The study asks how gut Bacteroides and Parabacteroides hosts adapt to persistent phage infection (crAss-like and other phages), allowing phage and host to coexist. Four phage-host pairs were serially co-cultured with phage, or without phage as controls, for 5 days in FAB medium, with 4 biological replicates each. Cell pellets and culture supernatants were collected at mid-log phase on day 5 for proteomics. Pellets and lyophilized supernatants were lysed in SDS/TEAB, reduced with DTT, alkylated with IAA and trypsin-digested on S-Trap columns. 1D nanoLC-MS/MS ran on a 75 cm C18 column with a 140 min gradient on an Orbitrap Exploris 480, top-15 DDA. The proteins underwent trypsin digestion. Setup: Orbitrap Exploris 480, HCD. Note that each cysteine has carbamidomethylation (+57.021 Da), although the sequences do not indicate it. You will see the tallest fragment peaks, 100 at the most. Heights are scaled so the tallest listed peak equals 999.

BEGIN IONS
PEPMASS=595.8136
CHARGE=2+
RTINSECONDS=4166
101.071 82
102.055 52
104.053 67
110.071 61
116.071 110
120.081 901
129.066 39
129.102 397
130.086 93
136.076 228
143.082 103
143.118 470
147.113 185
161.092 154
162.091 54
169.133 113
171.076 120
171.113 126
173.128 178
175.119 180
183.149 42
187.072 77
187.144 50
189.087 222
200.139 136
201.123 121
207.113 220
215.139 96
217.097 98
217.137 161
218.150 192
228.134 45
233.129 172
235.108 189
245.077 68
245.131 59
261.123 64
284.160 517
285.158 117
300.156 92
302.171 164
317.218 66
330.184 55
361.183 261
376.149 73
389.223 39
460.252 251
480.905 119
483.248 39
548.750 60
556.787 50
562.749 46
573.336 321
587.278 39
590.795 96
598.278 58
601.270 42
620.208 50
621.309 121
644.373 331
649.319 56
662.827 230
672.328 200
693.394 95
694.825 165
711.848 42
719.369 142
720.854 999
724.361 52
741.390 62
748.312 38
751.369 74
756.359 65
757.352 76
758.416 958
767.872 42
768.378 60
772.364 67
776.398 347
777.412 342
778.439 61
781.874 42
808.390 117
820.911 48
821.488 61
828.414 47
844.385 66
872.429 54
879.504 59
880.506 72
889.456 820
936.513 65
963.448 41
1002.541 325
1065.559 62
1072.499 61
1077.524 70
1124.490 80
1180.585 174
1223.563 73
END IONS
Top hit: STLMNALVGER
Est. probability: 99%
Modifications: none; Theoretical neutral mass: 1189.6125 Da; Intensity explained: 32%; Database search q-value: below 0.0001; Residues the ladder does not order: S1-T2, G9-E10
Peak assignments: 758.416 y7, 889.456 y8, 284.160 b3-H2O, 644.373 y6, 1002.541 y9, 573.336 y5, 361.183 y3, 460.252 y4, 189.087 b2, 175.119 y1, 302.171 b3, 161.092 a2, 171.076 b2-H2O, 104.053 Imm-M, 741.390 y7-NH3, 872.429 y8-NH3, 102.055 Imm-E, 601.270 b6-NH3
Another precursor seems to contribute: FSLPYDEDKYNVVAK (3+), giving 147.113 y1, 218.150 y2, 235.108 b2, 317.218 y3, 693.394 y6, 821.488 y7, 936.513 y8, 1065.559 y9, 1180.585 y10